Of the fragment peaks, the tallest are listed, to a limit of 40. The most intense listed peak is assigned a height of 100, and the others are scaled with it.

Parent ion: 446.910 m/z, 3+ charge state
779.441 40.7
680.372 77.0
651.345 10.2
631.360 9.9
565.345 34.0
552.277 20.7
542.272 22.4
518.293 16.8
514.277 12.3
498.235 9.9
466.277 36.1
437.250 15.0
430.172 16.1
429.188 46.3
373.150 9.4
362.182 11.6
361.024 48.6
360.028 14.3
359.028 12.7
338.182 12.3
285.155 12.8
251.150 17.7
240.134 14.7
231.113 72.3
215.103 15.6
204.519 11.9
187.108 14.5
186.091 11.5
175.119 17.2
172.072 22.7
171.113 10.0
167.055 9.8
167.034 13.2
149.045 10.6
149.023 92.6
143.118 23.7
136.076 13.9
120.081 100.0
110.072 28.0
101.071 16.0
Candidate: QFNGIVDVYRK (0.90)
Mods: none
Chemical formula: C61H95N17O17
Explained intensity: 52%
Backbone bonds with an ion: 4 of 10
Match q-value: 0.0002
Ion assignments: 466.277 y3 | 565.345 y4 | 680.372 y5 | 779.441 y6 | 373.150 b3-NH3 | 429.188 b4-H2O | 430.172 b4-NH3 | 542.272 b5-H2O | 101.071 a1 | 362.182 a3 | 143.118 internal-GI-CO | 171.113 internal-GI | 172.072 internal-NG | 187.108 internal-VD-CO | 215.103 internal-VD | 285.155 internal-NGI | 120.081 F immonium | 136.076 Y immonium

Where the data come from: Protease used: trypsin. Instrument of acquisition: Q Exactive.